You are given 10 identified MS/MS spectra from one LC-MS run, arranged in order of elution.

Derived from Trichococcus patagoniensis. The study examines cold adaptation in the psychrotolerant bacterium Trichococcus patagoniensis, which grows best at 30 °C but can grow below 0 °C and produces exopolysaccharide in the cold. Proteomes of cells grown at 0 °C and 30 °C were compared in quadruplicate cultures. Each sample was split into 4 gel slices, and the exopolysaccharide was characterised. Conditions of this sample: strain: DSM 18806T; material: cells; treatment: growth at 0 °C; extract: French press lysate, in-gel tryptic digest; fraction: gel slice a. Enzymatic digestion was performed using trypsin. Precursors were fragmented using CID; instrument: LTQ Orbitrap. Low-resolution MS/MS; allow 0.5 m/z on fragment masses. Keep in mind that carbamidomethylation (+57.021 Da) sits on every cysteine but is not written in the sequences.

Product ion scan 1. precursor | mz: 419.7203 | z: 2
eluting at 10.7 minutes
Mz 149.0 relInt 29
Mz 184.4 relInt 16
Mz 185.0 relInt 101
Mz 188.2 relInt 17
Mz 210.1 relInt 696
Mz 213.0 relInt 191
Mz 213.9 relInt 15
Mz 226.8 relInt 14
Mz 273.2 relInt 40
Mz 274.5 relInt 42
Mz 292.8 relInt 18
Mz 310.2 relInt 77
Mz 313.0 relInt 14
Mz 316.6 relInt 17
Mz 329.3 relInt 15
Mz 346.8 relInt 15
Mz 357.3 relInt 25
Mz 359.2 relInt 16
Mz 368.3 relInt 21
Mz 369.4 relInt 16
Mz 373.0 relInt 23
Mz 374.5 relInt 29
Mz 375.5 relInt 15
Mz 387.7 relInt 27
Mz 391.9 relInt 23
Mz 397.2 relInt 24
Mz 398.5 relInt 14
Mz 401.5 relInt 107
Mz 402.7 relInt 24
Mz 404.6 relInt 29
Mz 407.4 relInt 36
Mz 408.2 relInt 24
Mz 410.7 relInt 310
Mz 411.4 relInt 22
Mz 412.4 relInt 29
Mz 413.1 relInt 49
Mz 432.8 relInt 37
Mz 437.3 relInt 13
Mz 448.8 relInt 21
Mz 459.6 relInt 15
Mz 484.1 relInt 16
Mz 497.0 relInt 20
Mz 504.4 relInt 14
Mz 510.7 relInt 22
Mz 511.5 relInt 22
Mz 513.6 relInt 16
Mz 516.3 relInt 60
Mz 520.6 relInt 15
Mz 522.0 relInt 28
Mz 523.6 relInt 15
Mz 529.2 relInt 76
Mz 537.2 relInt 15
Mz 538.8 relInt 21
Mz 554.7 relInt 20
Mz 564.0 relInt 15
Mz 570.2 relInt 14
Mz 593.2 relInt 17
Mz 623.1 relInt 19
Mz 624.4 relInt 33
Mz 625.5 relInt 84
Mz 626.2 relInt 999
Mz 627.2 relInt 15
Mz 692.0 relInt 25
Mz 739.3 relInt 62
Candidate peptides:
1. VISNDYK 95%
Chemical formula: C37H59N9O13; Error: +3.4 ppm; Share of listed intensity explained: 47%; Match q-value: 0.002; Taxon: Trichococcus patagoniensis; Precursor neutral mass: 837.426 Da
Assigned peaks:
m/z 310.2: y2
m/z 626.2: y5
m/z 739.3: y6
m/z 213.0: b2
m/z 529.2: b5
m/z 397.2: b4-NH3
m/z 185.0: a2
m/z 410.7: prec-H2O 2+
m/z 627.2: y5 iso1

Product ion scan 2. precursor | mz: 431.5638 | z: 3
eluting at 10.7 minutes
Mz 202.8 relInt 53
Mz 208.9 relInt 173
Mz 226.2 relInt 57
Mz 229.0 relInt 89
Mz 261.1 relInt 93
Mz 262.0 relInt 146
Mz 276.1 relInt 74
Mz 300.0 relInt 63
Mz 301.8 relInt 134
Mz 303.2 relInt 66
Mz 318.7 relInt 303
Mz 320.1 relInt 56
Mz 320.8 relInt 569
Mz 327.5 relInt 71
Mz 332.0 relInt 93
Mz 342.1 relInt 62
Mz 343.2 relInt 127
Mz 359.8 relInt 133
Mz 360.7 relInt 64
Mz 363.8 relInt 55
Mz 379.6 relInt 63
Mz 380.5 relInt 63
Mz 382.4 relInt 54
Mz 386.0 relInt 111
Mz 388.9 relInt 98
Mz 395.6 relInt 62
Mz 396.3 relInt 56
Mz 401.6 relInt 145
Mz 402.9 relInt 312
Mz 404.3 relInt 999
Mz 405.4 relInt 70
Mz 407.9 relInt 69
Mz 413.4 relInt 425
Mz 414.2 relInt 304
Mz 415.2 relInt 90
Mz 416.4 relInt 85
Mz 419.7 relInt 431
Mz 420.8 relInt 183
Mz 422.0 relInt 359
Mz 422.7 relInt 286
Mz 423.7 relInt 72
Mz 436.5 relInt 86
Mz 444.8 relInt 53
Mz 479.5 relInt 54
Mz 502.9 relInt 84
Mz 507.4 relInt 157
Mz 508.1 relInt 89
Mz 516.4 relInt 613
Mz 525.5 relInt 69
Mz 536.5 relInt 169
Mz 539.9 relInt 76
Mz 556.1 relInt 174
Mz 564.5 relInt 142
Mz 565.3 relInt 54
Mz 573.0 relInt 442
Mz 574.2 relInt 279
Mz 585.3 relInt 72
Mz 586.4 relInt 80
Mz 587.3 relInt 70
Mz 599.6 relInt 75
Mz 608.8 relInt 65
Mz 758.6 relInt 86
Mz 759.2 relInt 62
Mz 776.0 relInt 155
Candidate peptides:
1. FNNKTNGITQR 98%
Chemical formula: C54H89N19O18; Error: +4.8 ppm; Share of listed intensity explained: 24%; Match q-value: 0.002; Taxon: Trichococcus patagoniensis; Precursor neutral mass: 1291.670 Da
Assigned peaks:
m/z 404.3: y3
m/z 516.4: y9 2+
m/z 573.0: y10 2+
m/z 262.0: b2
m/z 388.9: b7 2+
m/z 405.4: y3 iso1

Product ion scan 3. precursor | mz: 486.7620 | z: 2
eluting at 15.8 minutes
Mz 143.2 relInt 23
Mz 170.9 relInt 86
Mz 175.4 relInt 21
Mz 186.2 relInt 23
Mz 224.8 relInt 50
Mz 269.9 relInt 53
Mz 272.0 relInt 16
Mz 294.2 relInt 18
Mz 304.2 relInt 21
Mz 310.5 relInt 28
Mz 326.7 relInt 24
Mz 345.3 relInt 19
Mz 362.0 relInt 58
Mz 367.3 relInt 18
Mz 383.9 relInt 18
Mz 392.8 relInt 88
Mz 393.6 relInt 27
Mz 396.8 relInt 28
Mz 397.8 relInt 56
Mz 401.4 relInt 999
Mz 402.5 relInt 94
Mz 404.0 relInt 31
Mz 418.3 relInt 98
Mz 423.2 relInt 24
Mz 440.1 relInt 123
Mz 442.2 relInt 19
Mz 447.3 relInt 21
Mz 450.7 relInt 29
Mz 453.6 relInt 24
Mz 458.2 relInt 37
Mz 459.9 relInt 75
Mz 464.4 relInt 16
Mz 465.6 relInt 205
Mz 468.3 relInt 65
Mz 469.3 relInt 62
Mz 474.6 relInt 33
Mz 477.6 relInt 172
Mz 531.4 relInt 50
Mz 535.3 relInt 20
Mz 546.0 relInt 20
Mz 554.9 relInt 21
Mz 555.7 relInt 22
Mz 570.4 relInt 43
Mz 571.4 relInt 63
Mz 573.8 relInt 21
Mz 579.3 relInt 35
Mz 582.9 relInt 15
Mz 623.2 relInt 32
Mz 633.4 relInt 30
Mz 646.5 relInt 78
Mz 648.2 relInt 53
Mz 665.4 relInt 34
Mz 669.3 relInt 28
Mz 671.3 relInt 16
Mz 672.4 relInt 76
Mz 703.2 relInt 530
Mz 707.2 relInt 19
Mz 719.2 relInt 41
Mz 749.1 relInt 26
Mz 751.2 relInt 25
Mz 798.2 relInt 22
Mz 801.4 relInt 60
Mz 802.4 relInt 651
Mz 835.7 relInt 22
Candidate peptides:
1. AVVGDINER 99%
Chemical formula: C40H69N13O15; Error: +6.0 ppm; Share of listed intensity explained: 57%; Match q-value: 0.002; Taxon: Trichococcus patagoniensis; Precursor neutral mass: 971.509 Da
Assigned peaks:
m/z 304.2: y2
m/z 418.3: y3
m/z 531.4: y4
m/z 703.2: y6
m/z 802.4: y7
m/z 401.4: y7 2+
m/z 170.9: b2
m/z 442.2: b5
m/z 669.3: b7
m/z 392.8: y7-H2O 2+
m/z 143.2: a2
m/z 477.6: prec-H2O 2+

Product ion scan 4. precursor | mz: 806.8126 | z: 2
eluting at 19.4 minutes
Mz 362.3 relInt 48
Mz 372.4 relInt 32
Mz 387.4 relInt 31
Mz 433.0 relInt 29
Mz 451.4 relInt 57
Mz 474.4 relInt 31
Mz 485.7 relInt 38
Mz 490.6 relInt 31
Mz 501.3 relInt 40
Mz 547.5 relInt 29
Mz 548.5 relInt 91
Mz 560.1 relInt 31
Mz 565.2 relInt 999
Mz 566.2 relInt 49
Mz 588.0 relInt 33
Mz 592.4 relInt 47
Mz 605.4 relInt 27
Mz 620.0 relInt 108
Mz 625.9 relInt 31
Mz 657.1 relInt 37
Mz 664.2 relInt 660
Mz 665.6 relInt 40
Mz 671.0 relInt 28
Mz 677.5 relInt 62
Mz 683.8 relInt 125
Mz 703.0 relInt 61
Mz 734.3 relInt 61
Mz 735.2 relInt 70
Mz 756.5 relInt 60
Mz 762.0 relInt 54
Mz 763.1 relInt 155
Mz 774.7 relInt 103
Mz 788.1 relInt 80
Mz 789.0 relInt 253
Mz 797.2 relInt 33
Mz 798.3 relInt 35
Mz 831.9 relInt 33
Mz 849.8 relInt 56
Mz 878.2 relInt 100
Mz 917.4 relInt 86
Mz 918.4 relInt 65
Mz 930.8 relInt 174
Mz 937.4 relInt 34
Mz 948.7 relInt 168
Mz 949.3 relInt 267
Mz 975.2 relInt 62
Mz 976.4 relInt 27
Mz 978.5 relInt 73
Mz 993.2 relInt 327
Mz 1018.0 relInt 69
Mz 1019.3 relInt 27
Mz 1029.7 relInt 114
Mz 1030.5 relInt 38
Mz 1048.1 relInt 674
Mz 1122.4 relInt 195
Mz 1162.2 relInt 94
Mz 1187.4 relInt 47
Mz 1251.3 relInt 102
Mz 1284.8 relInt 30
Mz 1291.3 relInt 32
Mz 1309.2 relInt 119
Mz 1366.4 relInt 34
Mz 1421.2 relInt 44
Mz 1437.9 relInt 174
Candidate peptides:
1. DMDEEDDVVNM(ox)ER 99%
Chemical formula: C61H97N17O30S2; Error: +4.8 ppm; Share of listed intensity explained: 61%; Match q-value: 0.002; Taxon: Trichococcus patagoniensis; Precursor neutral mass: 1611.611 Da
Assigned peaks:
m/z 565.2: y4
m/z 664.2: y5
m/z 763.1: y6
m/z 878.2: y7
m/z 993.2: y8
m/z 1122.4: y9
m/z 1251.3: y10
m/z 1366.4: y11
m/z 683.8: y11 2+
m/z 620.0: b5
m/z 735.2: b6
m/z 949.3: b8
m/z 1048.1: b9
m/z 1162.2: b10
m/z 1309.2: b11
m/z 433.0: y3-H2O
m/z 975.2: y8-H2O
m/z 1291.3: b11-H2O
m/z 1421.2: b12-NH3
m/z 566.2: y4 iso1

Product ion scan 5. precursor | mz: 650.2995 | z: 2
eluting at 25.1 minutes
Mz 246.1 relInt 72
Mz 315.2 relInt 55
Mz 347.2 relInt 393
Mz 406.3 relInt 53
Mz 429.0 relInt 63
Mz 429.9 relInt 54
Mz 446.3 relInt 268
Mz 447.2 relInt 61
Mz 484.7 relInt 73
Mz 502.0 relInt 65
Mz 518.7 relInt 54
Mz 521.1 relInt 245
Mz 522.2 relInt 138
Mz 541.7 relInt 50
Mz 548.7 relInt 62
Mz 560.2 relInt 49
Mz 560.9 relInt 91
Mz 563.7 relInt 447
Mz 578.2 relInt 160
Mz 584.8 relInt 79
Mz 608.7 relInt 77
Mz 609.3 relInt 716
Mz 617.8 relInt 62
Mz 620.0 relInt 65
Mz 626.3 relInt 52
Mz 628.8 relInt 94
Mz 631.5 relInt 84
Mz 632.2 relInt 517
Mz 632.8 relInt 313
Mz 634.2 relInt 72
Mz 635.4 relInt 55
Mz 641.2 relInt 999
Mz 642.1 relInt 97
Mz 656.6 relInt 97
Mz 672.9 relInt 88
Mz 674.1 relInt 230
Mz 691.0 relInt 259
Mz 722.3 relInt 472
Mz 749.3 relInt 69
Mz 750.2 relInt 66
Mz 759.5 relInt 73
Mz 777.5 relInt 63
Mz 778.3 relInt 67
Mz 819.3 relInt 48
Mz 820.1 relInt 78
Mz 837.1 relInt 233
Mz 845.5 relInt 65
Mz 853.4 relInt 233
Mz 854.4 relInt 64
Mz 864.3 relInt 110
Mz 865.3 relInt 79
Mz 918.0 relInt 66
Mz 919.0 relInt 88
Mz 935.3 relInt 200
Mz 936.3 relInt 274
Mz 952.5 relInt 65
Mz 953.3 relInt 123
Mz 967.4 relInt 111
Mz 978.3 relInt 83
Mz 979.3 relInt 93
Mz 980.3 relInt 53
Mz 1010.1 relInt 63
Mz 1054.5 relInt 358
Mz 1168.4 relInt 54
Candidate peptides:
1. MNSNMIYVGDR 99%
Chemical formula: C53H86N16O18S2; Error: +7.5 ppm; Share of listed intensity explained: 47%; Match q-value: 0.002; Taxon: Trichococcus patagoniensis; Precursor neutral mass: 1298.584 Da
Assigned peaks:
m/z 347.2: y3
m/z 446.3: y4
m/z 609.3: y5
m/z 722.3: y6
m/z 853.4: y7
m/z 967.4: y8
m/z 1054.5: y9
m/z 1168.4: y10
m/z 584.8: y10 2+
m/z 246.1: b2
m/z 578.2: b5
m/z 953.3: b8
m/z 315.2: b3-H2O
m/z 560.2: b5-H2O
m/z 935.3: b8-H2O
m/z 936.3: b8-NH3
m/z 641.2: prec-H2O 2+

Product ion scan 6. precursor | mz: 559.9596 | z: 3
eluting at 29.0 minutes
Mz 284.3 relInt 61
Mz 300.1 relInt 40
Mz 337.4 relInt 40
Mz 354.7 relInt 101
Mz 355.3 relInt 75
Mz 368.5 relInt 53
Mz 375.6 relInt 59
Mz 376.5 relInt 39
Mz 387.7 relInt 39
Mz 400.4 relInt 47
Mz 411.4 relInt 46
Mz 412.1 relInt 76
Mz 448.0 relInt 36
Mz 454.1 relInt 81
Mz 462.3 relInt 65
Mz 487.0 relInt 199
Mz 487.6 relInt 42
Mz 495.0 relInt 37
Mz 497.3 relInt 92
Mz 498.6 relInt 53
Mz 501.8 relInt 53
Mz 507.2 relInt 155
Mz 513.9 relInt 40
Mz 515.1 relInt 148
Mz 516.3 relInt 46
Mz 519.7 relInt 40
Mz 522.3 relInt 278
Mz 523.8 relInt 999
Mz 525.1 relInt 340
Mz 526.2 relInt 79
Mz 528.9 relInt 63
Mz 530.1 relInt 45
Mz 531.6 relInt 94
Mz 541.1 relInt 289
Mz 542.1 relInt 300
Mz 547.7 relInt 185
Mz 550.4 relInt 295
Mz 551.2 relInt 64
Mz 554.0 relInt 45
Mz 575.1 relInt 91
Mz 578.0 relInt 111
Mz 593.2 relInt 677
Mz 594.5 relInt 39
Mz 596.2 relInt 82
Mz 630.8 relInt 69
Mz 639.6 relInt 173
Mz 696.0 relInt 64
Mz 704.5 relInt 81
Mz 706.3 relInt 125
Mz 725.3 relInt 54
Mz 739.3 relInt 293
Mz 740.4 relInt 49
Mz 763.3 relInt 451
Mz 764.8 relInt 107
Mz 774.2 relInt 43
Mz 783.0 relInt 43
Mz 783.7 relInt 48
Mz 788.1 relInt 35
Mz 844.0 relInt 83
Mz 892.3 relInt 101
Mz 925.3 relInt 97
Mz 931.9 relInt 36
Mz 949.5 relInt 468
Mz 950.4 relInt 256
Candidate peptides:
1. LSSIQQAEDRDLFR 90%
Chemical formula: C71H116N22O25; Error: +5.2 ppm; Share of listed intensity explained: 18%; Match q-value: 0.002; Precursor neutral mass: 1676.857 Da
Assigned peaks:
m/z 550.4: y4
m/z 706.3: y5
m/z 575.1: y9 2+
m/z 639.6: y10 2+
m/z 696.0: y11 2+
m/z 739.3: y12 2+
m/z 783.0: y13 2+
m/z 522.3: y13 3+
m/z 487.0: b9 2+

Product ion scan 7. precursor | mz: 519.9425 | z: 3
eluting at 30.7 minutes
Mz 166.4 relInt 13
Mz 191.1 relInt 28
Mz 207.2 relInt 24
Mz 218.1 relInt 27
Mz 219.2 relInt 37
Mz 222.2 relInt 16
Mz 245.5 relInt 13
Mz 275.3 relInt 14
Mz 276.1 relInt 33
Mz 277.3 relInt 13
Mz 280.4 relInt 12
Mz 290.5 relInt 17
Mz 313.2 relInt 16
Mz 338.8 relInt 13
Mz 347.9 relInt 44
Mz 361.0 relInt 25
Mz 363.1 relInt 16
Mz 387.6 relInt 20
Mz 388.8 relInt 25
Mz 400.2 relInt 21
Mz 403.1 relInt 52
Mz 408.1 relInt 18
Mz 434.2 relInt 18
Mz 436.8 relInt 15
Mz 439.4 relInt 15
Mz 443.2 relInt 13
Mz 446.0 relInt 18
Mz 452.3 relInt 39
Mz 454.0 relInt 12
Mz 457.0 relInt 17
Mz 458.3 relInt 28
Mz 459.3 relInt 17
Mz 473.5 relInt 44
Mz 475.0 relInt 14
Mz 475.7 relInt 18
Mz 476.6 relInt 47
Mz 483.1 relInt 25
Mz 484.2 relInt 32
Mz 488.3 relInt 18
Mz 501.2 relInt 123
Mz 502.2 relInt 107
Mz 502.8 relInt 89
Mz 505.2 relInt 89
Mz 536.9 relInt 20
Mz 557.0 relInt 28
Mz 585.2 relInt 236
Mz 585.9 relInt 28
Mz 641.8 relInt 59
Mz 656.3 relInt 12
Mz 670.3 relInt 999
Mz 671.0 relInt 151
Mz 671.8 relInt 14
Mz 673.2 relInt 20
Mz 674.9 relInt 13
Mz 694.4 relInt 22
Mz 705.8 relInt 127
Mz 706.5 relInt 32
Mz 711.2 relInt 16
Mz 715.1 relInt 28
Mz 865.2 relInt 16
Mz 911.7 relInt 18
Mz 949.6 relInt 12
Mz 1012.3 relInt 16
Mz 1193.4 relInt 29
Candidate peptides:
1. FAGIGYGQAFVGDKK 99%
Chemical formula: C73H108N18O20; Error: +4.5 ppm; Share of listed intensity explained: 48%; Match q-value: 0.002; Taxon: Trichococcus patagoniensis; Precursor neutral mass: 1556.806 Da
Assigned peaks:
m/z 641.8: y12 2+
m/z 670.3: y13 2+
m/z 705.8: y14 2+
m/z 219.2: b2
m/z 276.1: b3
m/z 388.8: b8-H2O 2+
m/z 191.1: a2
m/z 585.2: y11 2+ or b12 2+

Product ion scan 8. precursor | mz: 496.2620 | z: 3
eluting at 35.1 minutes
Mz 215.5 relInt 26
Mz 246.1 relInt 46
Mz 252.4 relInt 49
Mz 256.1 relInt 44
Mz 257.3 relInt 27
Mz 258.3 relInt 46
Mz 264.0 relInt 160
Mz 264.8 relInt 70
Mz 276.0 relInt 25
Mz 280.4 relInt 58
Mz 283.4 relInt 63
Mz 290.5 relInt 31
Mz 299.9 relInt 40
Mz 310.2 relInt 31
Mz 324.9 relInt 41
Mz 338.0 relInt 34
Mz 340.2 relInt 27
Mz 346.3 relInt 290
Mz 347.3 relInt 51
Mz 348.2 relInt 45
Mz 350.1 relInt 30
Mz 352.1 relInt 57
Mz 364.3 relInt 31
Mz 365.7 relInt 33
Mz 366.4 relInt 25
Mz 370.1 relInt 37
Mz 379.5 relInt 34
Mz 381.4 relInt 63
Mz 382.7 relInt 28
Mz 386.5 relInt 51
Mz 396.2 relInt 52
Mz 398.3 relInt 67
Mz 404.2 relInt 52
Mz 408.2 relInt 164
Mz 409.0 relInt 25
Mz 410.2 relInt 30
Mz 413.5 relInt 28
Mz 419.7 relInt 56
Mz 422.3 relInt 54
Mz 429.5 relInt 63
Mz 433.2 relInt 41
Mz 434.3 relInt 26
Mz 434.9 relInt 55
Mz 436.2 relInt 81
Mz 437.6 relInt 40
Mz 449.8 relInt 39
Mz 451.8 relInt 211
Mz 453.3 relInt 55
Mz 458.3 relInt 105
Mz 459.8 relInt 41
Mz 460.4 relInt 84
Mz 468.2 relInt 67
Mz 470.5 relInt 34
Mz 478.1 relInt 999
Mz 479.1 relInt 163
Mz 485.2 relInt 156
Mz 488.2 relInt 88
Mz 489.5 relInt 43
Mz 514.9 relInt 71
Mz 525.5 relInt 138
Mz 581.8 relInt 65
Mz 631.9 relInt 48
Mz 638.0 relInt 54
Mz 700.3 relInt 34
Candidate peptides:
1. NPIIFSFHPSAEK 98%
Chemical formula: C70H103N17O19; Error: +1.7 ppm; Share of listed intensity explained: 13%; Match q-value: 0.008; Taxon: Trichococcus patagoniensis; Precursor neutral mass: 1485.764 Da
Assigned peaks:
m/z 408.2: y7 2+
m/z 451.8: y8 2+
m/z 525.5: y9 2+
m/z 458.3: y12 3+

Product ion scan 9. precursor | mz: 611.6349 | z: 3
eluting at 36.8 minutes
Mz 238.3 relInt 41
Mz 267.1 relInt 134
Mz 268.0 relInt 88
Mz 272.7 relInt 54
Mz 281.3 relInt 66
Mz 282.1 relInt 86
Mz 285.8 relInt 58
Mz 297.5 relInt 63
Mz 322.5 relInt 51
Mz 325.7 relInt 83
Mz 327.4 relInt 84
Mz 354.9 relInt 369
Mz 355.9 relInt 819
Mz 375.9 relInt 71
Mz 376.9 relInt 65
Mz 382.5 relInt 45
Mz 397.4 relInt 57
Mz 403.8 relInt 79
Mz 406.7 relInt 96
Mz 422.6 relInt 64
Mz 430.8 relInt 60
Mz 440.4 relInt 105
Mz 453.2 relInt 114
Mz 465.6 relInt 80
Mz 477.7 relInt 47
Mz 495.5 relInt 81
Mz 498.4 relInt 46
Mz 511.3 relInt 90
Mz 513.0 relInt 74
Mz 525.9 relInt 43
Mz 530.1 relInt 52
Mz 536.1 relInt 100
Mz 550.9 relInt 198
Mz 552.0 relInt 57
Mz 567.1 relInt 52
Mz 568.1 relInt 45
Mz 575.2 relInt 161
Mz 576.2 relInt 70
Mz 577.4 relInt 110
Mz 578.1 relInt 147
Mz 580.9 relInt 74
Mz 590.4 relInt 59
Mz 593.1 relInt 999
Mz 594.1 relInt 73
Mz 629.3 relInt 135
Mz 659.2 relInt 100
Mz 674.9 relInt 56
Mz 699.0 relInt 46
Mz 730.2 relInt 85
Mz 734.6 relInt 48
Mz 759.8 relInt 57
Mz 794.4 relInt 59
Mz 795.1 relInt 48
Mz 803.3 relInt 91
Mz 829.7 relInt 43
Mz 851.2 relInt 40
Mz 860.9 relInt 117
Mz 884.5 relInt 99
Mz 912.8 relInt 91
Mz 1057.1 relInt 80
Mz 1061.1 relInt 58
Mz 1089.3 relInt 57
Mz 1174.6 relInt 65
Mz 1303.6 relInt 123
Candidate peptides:
1. DQGQTVTMAEIEQNIR 90%
Chemical formula: C74H125N23O29S; Error: +5.1 ppm; Share of listed intensity explained: 9%; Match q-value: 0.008; Precursor neutral mass: 1831.883 Da
Assigned peaks:
m/z 659.2: y5
m/z 629.3: b6
m/z 730.2: b7
m/z 1174.6: b11
m/z 829.7: b15 2+
m/z 884.5: y7-NH3
m/z 1303.6: y11 or b12

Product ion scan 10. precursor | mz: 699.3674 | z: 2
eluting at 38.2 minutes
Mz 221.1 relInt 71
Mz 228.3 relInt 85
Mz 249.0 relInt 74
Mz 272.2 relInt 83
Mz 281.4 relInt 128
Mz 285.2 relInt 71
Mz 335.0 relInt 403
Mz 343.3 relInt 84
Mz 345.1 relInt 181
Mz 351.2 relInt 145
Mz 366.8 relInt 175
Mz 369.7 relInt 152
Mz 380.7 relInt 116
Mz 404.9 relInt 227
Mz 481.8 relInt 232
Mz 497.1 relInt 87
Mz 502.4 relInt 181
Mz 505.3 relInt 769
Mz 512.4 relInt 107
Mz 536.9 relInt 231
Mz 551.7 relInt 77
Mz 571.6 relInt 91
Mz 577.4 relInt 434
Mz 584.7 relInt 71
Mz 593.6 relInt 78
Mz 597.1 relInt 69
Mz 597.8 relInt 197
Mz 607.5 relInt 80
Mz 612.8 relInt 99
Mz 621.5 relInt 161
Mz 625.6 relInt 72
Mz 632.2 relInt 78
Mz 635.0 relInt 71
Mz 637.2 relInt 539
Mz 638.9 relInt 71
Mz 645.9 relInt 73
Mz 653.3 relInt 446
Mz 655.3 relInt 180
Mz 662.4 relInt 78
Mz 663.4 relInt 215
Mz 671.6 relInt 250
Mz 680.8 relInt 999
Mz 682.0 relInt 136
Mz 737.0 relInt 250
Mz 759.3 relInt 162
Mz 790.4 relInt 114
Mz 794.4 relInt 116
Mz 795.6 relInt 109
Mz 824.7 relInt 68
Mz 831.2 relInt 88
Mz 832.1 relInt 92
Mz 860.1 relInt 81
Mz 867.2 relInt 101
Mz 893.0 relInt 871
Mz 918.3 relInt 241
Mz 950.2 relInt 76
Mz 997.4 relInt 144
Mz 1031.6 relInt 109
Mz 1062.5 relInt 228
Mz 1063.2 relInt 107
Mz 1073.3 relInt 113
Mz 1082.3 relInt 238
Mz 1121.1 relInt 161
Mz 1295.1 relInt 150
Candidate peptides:
1. (pyro)-QALALGAEGVGLCR 99%
Chemical formula: C59H100N18O19S; Error: +5.0 ppm; Share of listed intensity explained: 21%; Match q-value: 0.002; Taxon: Trichococcus patagoniensis; Precursor neutral mass: 1396.720 Da
Assigned peaks:
m/z 335.0: y2
m/z 918.3: y9
m/z 551.7: y11 2+
m/z 366.8: b4
m/z 536.9: b6
m/z 737.0: b8
m/z 893.0: b10
m/z 950.2: b11
m/z 1063.2: b12